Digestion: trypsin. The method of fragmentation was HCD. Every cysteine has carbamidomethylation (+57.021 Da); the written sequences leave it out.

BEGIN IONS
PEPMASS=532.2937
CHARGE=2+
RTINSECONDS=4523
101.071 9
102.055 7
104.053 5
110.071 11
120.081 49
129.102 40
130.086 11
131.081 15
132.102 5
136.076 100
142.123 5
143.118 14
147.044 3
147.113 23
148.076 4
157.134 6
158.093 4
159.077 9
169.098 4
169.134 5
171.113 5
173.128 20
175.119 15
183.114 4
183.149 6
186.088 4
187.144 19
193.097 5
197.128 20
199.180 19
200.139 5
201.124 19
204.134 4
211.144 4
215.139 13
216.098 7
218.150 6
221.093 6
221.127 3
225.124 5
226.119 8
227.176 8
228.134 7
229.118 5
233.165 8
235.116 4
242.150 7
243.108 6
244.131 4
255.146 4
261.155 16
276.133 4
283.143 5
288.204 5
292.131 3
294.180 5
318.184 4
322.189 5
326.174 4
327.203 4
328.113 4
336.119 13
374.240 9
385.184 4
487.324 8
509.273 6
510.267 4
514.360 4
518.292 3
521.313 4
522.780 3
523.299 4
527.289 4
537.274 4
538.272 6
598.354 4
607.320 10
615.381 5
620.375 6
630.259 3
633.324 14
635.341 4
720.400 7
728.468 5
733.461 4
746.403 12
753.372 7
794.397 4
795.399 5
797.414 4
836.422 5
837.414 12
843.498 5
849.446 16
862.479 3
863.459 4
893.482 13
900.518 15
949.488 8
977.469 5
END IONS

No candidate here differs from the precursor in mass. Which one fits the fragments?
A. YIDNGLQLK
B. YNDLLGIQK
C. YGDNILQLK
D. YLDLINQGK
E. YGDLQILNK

Answer: E, YGDLQILNK.

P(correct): 99%
Ions assigned: {"147.113": "y1", "261.155": "y2", "374.240": "y3", "487.324": "y4", "615.381": "y5", "728.468": "y6", "843.498": "y7", "900.518": "y8", "221.093": "b2", "336.119": "b3", "129.102": "y1-H2O", "130.086": "y1-NH3", "244.131": "y2-NH3", "598.354": "y5-NH3", "193.097": "a2", "101.071": "imm. Q", "136.076": "imm. Y"}